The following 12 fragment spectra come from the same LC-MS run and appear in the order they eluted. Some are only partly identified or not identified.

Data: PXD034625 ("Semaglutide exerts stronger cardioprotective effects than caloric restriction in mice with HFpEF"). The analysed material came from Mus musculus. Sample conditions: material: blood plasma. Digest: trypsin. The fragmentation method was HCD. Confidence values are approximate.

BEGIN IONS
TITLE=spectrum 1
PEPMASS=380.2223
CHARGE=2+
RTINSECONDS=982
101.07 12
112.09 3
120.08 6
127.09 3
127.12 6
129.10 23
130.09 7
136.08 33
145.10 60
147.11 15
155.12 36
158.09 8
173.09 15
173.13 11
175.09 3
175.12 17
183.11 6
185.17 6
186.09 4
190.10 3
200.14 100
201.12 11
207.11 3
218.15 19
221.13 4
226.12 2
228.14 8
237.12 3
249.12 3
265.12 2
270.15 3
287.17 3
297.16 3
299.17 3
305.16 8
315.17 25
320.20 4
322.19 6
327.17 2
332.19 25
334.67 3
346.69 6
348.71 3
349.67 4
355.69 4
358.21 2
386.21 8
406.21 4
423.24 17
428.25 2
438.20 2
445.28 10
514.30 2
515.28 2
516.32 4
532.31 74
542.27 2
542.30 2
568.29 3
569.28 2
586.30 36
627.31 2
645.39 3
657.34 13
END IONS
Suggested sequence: (cam)-GLSLNAK [85%]
Annotated peaks: 129.10 = y1-H2O, 130.09 = y1-NH3, 147.11 = y1, 158.09 = int(NA-CO), 186.09 = int(NA), 200.14 = a2, 201.12 = y2-NH3, 218.15 = y2, 228.14 = b2, 287.17 = a3, 297.16 = b3-H2O, 299.17 = int(LNA), 315.17 = b3, 332.19 = y3, 386.21 = int(SLNA), 428.25 = b4, 445.28 = y4, 514.30 = y5-H2O, 515.28 = y5-NH3, 532.31 = y5, 542.30 = b5, 645.39 = y6

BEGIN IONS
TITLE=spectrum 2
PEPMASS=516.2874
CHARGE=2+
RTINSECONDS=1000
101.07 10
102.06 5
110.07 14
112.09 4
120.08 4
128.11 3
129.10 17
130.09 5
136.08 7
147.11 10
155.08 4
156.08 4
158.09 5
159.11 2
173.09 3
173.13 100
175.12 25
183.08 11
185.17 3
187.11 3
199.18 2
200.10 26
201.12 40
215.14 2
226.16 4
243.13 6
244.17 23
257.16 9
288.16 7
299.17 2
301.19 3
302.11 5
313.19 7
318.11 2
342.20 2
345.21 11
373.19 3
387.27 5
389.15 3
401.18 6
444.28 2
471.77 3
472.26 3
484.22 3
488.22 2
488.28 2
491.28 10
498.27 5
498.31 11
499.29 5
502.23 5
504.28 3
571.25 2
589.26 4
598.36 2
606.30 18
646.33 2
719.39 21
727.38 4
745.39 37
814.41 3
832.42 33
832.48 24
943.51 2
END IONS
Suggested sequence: AQLIDMK(cam)R [70%]
Annotated peaks: 101.07 = immonium Q, 112.09 = immonium R-NH3, 158.09 = y1-NH3, 175.12 = y1, 183.08 = b2-NH3, 200.10 = b2, 313.19 = b3, 342.20 = int(LID), 471.77 = y7-H2O^2, 472.26 = y7-NH3^2, 491.28 = y3, 606.30 = y4, 719.39 = y5, 832.48 = y6, 943.51 = y7-NH3

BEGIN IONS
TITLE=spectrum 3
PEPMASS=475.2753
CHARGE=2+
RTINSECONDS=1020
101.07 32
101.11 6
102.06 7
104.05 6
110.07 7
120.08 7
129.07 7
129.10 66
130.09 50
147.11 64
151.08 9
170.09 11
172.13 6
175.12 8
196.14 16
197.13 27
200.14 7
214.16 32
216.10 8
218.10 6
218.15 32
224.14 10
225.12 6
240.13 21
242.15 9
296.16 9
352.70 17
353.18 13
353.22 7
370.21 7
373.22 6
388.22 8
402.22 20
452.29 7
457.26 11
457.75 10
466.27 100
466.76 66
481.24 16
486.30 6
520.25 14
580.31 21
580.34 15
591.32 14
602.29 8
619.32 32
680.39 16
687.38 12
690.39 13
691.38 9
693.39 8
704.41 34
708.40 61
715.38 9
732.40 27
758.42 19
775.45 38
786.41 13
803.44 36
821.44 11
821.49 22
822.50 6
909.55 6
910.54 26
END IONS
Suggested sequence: KVM(diox)DILAK [35%]
Annotated peaks: 101.11 = a1, 104.05 = immonium M, 129.10 = y1-H2O, 130.09 = y1-NH3, 147.11 = y1, 200.14 = y2-H2O, 218.15 = y2, 353.18 = y6-NH3^2, 402.22 = b7^2, 466.27 = p-H2O^2, 466.76 = p-NH3^2, 591.32 = a5, 602.29 = b5-NH3, 619.32 = b5, 704.41 = a6, 715.38 = b6-NH3, 732.40 = b6, 775.45 = a7, 786.41 = b7-NH3, 803.44 = b7, 821.44 = y7

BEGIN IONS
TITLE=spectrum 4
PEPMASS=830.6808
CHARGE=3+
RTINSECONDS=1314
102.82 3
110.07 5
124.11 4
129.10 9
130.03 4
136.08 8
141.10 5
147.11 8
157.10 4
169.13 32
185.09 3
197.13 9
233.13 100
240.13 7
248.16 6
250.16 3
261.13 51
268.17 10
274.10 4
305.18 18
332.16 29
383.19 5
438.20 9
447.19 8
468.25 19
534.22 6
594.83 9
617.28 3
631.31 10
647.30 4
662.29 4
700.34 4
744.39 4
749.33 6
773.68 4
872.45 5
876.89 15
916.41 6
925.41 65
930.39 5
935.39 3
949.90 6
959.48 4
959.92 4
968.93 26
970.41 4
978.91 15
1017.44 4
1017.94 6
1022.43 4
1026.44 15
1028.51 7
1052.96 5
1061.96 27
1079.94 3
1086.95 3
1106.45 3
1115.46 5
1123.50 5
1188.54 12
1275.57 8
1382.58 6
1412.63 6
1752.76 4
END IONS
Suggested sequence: M(ox)LADSPP(ox)QDHSC(cam)C(cam)SGALYYGTK [35%]; M(ox)LADSPPQDH(ox)SC(cam)C(cam)SGALYYGTK [30%]
Annotated peaks, taking the likeliest candidate: 110.07 = immonium H, 129.10 = y1-H2O, 136.08 = immonium Y, 147.11 = y1, 157.10 = int(SP-CO), 185.09 = int(SP), 197.13 = b2-CH4SO, 233.13 = a2, 248.16 = y2, 261.13 = b2, 268.17 = b3-CH4SO, 274.10 = int(ADS), 305.18 = y3, 332.16 = b3, 383.19 = b4-CH4SO, 447.19 = b4, 468.25 = y4, 534.22 = b5, 631.31 = y5, 744.39 = y6, 872.45 = y8, 959.48 = y9, 978.91 = y17^2, 1022.43 = y18^2, 1079.94 = y19^2, 1106.45 = b10-H2O, 1115.46 = y20^2

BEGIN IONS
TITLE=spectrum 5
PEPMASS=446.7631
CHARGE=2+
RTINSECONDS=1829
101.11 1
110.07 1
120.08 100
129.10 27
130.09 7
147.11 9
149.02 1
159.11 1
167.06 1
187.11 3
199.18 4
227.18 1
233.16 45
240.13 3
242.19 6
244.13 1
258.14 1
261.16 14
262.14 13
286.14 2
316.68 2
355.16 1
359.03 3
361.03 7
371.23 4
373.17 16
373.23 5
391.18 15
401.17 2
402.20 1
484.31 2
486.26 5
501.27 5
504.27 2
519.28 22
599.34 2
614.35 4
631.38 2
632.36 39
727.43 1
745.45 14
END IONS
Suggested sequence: FLIKEDK [90%]
Annotated peaks: 101.11 = immonium K, 120.08 = immonium F, 129.10 = y1-H2O, 130.09 = y1-NH3, 147.11 = y1, 199.18 = int(LI-CO), 227.18 = int(LI), 233.16 = a2, 240.13 = int(KE-H2O), 242.19 = int(IK), 244.13 = y2-H2O, 258.14 = int(KE), 261.16 = b2, 262.14 = y2, 316.68 = y5^2, 371.23 = int(IKE), 373.17 = y3-H2O, 373.23 = y6^2, 391.18 = y3, 484.31 = int(LIKE), 486.26 = int(IKED), 501.27 = y4-H2O, 519.28 = y4, 614.35 = b5-NH3, 631.38 = b5, 632.36 = y5, 727.43 = y6-H2O, 745.45 = y6

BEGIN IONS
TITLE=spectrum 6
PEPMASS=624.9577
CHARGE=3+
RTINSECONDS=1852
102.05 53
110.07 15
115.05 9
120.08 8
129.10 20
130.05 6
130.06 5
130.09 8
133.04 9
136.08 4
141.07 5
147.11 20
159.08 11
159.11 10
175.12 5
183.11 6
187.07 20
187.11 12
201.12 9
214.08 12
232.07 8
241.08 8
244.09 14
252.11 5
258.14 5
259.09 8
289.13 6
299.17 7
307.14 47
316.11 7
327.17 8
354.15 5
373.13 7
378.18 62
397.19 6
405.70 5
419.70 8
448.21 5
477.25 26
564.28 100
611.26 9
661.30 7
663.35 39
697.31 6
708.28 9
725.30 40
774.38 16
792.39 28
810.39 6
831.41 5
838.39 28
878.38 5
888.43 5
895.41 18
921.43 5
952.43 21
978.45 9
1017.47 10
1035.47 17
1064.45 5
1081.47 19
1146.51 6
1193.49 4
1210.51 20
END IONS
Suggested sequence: (fo)-ANLM(ox)HNLGGEEVSVAC(cam)K [80%]; (fo)-ANLMH(ox)NLGGEEVSVAC(cam)K [5%]
Annotated peaks, taking the likeliest candidate: 102.05 = immonium E, 110.07 = immonium H, 115.05 = int(GG), 129.10 = y1-H2O, 130.09 = y1-NH3, 133.04 = immonium C(cam), 147.11 = y1, 159.08 = int(GE-CO), 159.11 = int(VS-CO), 187.07 = int(GE), 187.11 = int(VS), 214.08 = b2, 232.07 = int(AC(cam)), 241.08 = int(EE-H2O), 244.09 = int(GGE), 252.11 = int(HN), 258.14 = int(SVA), 259.09 = int(EE), 289.13 = y2-H2O, 299.17 = a3, 307.14 = y2, 316.11 = int(GEE), 327.17 = b3, 354.15 = b6-H2O^2, 373.13 = int(GGEE), 378.18 = y3, 419.70 = b7^2, 448.21 = b8^2, 477.25 = y4, 564.28 = y5, 611.26 = b5, 661.30 = b6-CH4SO, 663.35 = y6, 697.31 = a6, 708.28 = b6-NH3, 725.30 = b6, 774.38 = y7-H2O, 792.39 = y7, 810.39 = a7, 831.41 = b8-CH4SO, 838.39 = b7, 878.38 = b8-NH3, 888.43 = b9-CH4SO, 895.41 = b8, 921.43 = y8, 952.43 = b9, 978.45 = y9, 1017.47 = y10-H2O, 1035.47 = y10, 1064.45 = b10-NH3, 1081.47 = b10, 1146.51 = b11-CH4SO, 1193.49 = b11-NH3, 1210.51 = b11

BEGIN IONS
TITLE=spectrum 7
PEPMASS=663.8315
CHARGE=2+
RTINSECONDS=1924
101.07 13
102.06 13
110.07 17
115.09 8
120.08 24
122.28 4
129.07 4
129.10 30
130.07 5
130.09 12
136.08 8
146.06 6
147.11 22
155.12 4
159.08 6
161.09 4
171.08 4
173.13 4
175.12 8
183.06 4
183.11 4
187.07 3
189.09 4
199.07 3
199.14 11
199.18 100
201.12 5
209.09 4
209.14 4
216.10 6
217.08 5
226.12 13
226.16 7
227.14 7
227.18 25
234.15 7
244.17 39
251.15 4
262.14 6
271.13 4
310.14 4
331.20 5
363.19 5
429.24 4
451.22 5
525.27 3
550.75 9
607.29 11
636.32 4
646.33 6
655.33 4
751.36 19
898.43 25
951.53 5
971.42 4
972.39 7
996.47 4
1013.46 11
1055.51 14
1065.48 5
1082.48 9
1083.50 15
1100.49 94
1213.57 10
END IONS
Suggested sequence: unknown

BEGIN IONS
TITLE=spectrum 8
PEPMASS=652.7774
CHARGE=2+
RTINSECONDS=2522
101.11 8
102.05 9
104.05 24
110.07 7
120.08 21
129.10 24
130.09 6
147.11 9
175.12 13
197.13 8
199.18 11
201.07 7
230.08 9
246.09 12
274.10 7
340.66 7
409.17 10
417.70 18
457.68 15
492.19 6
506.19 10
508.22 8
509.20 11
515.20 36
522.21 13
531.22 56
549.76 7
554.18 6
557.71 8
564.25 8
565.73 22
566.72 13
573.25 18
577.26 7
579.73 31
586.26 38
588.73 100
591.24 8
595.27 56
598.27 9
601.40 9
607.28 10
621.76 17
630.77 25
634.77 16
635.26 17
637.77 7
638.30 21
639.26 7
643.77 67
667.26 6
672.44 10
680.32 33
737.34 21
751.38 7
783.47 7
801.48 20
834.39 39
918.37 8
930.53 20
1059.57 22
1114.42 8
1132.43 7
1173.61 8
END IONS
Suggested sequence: DGTIEIPSC(cam)FK and a calcium ion in place of two protons (+37.947 Da), position not fixed by the fragments [90%]
Annotated peaks: 101.11 = immonium K, 120.08 = immonium F, 129.10 = y1-H2O, 130.09 = y1-NH3, 147.11 = y1, 274.10 = b3, 492.19 = int(PSC(cam)F), 554.18 = b5, 586.26 = y10-H2O^2, 595.27 = y10^2, 638.30 = y5, 639.26 = a6, 643.77 = p-H2O^2, 667.26 = b6, 751.38 = y6, 918.37 = y7

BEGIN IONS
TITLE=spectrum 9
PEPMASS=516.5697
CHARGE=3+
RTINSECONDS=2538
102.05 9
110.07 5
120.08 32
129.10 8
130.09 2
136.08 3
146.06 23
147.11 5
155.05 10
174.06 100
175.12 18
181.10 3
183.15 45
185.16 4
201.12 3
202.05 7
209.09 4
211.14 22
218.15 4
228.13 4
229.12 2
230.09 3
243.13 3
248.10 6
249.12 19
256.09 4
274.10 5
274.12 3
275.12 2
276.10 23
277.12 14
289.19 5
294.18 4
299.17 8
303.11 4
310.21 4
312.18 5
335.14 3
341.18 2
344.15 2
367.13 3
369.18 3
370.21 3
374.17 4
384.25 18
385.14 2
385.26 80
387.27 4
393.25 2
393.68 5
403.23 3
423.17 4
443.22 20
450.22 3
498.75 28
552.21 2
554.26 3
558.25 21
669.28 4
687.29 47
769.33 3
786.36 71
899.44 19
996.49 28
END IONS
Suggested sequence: GW(diox)FEPIVEDMHR [90%]
Annotated peaks: 102.05 = immonium E, 110.07 = immonium H, 120.08 = immonium F, 175.12 = y1, 183.15 = int(PI-CO), 201.12 = int(VE-CO), 211.14 = int(PI), 229.12 = int(VE), 248.10 = a2, 249.12 = int(FE-CO), 276.10 = b2, 277.12 = int(FE), 310.21 = int(PIV), 312.18 = y2, 335.14 = y5-H2O^2, 344.15 = y5^2, 374.17 = int(FEP), 393.68 = y6^2, 423.17 = b3, 443.22 = y3, 450.22 = y7^2, 498.75 = y8^2, 552.21 = b4, 554.26 = y9-H2O^2, 558.25 = y4, 669.28 = y5-H2O, 687.29 = y5, 769.33 = y6-NH3, 786.36 = y6, 899.44 = y7, 996.49 = y8

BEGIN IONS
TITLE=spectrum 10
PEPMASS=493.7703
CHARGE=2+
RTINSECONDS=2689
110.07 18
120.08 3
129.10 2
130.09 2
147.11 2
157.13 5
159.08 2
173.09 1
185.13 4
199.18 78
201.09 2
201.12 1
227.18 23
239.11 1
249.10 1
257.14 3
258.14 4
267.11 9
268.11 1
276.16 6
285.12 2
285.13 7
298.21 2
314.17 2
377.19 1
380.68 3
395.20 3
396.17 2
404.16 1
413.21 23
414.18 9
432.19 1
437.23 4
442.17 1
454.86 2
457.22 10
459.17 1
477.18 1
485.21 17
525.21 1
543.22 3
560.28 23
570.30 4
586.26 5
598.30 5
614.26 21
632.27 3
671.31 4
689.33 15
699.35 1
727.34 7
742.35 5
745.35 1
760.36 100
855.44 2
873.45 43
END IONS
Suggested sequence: ILAEFHEK [99%]
Annotated peaks: 110.07 = immonium H, 120.08 = immonium F, 129.10 = y1-H2O, 130.09 = y1-NH3, 147.11 = y1, 157.13 = int(LA-CO), 173.09 = int(AE-CO), 185.13 = int(LA), 199.18 = a2, 201.09 = int(AE), 227.18 = b2, 239.11 = int(HE-CO), 249.10 = int(HE-H2O), 257.14 = int(FH-CO), 258.14 = y2-H2O, 267.11 = int(HE), 276.16 = y2, 285.13 = int(FH), 298.21 = b3, 314.17 = int(LAE), 380.68 = y6^2, 395.20 = y3-H2O, 396.17 = int(EFH-H2O), 413.21 = y3, 414.18 = int(EFH), 437.23 = y7^2, 485.21 = int(AEFH), 543.22 = int(EFHE), 560.28 = y4, 671.31 = y5-H2O, 689.33 = y5, 742.35 = y6-H2O, 760.36 = y6, 855.44 = y7-H2O, 873.45 = y7

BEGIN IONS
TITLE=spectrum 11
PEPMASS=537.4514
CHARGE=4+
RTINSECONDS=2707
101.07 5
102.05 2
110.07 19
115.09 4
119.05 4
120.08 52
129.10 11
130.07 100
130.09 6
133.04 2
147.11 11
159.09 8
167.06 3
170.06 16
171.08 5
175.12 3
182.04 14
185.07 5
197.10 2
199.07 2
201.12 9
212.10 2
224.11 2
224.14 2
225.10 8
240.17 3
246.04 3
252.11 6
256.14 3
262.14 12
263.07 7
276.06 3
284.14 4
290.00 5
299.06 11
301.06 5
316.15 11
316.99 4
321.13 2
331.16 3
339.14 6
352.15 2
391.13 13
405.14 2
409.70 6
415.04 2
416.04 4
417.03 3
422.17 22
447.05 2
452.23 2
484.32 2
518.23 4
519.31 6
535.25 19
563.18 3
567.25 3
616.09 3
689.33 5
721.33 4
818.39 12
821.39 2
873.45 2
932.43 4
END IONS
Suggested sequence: DM(ox)QDGFDISHNPWIC(cam)DK plus an iron(III) ion in place of three protons (+52.911 Da), site not determined [90%]
Annotated peaks: 101.07 = immonium Q, 110.07 = immonium H, 120.08 = immonium F, 129.10 = y1-H2O, 130.09 = y1-NH3, 133.04 = immonium C(cam), 147.11 = y1, 159.09 = immonium W, 199.07 = b2-CH4SO, 262.14 = y2, 263.07 = b2, 316.15 = int(DIS), 321.13 = int(SHN-H2O), 339.14 = int(SHN), 391.13 = b3, 405.14 = y3-NH3, 409.70 = y6^2, 422.17 = y3, 452.23 = int(ISHN), 518.23 = y4-NH3, 535.25 = y4, 616.09 = b5, 721.33 = y5, 818.39 = y6, 932.43 = y7

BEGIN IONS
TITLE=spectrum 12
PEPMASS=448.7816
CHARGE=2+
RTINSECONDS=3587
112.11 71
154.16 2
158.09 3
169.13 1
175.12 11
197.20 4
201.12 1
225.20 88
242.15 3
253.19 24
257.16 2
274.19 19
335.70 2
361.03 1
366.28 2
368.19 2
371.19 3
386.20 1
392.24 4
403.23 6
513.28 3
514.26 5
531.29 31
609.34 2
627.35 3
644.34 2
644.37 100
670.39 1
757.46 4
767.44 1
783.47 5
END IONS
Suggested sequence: (+26)-LLLQEVR [80%]
Annotated peaks: 112.11 = a1, 158.09 = y1-NH3, 175.12 = y1, 225.20 = a2, 242.15 = int(LQ), 253.19 = b2, 257.16 = y2-NH3, 274.19 = y2, 366.28 = b3, 371.19 = int(LQE), 386.20 = y3-NH3, 403.23 = y3, 513.28 = y4-H2O, 514.26 = y4-NH3, 531.29 = y4, 627.35 = y5-NH3, 644.37 = y5, 757.46 = y6